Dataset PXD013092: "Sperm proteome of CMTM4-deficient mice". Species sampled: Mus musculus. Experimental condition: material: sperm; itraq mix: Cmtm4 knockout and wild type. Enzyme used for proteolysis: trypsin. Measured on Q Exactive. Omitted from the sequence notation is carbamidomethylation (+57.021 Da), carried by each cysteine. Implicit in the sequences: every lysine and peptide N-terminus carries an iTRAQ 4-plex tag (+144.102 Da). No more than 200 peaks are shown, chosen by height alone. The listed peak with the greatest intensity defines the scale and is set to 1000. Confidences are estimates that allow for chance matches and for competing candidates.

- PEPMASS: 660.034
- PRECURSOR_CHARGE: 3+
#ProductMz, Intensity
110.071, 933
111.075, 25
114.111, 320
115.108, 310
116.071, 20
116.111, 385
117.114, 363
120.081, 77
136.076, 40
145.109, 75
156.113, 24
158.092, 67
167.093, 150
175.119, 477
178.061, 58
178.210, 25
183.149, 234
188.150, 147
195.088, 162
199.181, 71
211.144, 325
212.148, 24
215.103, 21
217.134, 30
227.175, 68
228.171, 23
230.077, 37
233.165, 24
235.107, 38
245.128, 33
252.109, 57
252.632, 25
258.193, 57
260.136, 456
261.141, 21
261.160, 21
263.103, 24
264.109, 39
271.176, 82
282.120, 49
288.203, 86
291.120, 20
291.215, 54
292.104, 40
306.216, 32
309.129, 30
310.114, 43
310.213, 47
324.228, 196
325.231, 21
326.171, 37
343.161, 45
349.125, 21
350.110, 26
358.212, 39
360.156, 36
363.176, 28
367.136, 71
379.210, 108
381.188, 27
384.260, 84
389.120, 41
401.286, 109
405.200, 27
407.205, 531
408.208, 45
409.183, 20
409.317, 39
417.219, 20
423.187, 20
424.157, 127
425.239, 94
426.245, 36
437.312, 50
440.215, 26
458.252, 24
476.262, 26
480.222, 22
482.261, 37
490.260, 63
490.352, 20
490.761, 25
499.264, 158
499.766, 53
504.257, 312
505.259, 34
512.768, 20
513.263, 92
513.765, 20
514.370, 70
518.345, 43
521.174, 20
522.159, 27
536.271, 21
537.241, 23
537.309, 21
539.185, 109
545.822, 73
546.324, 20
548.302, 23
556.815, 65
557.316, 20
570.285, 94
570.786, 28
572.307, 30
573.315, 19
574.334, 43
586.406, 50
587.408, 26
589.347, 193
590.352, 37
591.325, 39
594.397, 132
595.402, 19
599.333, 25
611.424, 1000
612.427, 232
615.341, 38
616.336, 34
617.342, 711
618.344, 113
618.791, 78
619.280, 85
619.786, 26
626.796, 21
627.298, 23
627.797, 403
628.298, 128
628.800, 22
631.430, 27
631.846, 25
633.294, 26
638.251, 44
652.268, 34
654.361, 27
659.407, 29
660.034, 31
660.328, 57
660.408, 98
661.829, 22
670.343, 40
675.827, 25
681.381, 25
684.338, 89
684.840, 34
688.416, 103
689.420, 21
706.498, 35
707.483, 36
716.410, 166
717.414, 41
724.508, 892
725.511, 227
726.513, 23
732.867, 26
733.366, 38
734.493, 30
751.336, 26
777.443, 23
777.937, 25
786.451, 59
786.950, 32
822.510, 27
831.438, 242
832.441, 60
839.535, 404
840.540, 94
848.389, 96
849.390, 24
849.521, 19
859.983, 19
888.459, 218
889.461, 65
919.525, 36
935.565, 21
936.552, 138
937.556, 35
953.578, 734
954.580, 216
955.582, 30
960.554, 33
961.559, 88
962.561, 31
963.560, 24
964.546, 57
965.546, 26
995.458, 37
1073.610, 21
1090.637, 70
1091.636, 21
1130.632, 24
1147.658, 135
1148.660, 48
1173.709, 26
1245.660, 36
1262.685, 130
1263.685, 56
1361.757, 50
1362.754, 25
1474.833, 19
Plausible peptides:
* DFPLVDGHNDLPLLLR, probability 0.99
Modifications: only the fixed ones | Chemical formula: C88[13C]3H144N23[15N]O25 | Monoisotopic mass: 1977.0805 Da | Bond coverage: 15 of 15 | Protein match: Dipeptidase 3 (Dpep3, Q9DA79) | Stretches of unproven order: none
Labelled peaks:
y5: 611.42
H immonium: 110.07
y6: 724.51
y8: 953.58
b4: 617.34
b2: 407.21
y1: 175.12
b1: 260.14
y7: 839.54
b10^2+: 627.80
tag reporter: 116.11
tag reporter: 117.11
PL internal: 211.14
tag reporter: 114.11
b3: 504.26
tag reporter: 115.11
b6: 831.44
PL-28 internal: 183.15
y5 isotope: 612.43
y6 isotope: 725.51
b7: 888.46
y8 isotope: 954.58
LPL internal: 324.23
a4: 589.35
b5: 716.41
GH internal: 195.09
GH-28 internal: 167.09
y8-17: 936.55
y10: 1147.66
y5-17: 594.40
y11: 1262.69
b10^2+ isotope: 628.30
DGHN internal: 424.16
b4 isotope: 618.34
y3: 401.29
a2: 379.21
a5: 688.42
y7 isotope: 840.54
PLVD internal: 425.24
b9^2+: 570.29
b8^2+: 513.26
b11^2+: 684.34
y2: 288.20
b10-17^2+: 619.28
y3-17: 384.26
y2-17: 271.18
b10-18^2+: 618.79
F immonium: 120.08
intact tag: 145.11
y9^2+: 545.82
LL-28 internal: 199.18
HND internal: 367.14
y4: 514.37
y9: 1090.64
LL internal: 227.18
y1-17: 158.09
b7 isotope: 889.46
b6 isotope: 832.44
y14^2+: 786.45
HN internal: 252.11
y11 isotope: 1263.69
y12: 1361.76
LPLL internal: 437.31
y10 isotope: 1148.66
PLV internal: 310.21
b2 isotope: 408.21
NDL internal: 343.16
DGH internal: 310.11
y10^2+: 574.33
b5 isotope: 717.41
FPL internal: 358.21
b12^2+ isotope: 733.37
a4 isotope: 590.35
DLP internal: 326.17
PLVDG internal: 482.26
ND internal: 230.08
y6-17: 707.48
y11-17: 1245.66
PLVD internal isotope: 426.25
y8-17 isotope: 937.56
b3 isotope: 505.26
b11^2+ isotope: 684.84
FP internal: 245.13
y14^2+ isotope: 786.95
y5^2+: 306.22
prec^3+: 660.03
GHN internal: 309.13
FP-28 internal: 217.13
y8 2nd isotope: 955.58
b9^2+ isotope: 570.79
prec-17^3+: 654.36
y7-17: 822.51
a3: 476.26
b10-17^2+ isotope: 619.79
NDLP internal: 440.22
b12^2+: 732.87
y12^2+: 681.38
b4-18: 599.33
b11-17^2+: 675.83
y12 isotope: 1362.75
y11^2+: 631.85
H immonium isotope: 111.08
y14-17^2+: 777.94
y10-17: 1130.63
PL internal isotope: 212.15
y14-18^2+: 777.44
y6 2nd isotope: 726.51
b10^2+ 2nd isotope: 628.80
HNDL internal: 480.22
VD internal: 215.10
y9-17^2+: 537.31
a5 isotope: 689.42
y8-18: 935.57
b1 isotope: 261.14
y9-17: 1073.61
LPL internal isotope: 325.23
y9 isotope: 1091.64
y9^2+ isotope: 546.32
VDGH internal: 409.18
b8^2+ isotope: 513.77
y5-17 isotope: 595.40
y13: 1474.83
y15^2+: 859.98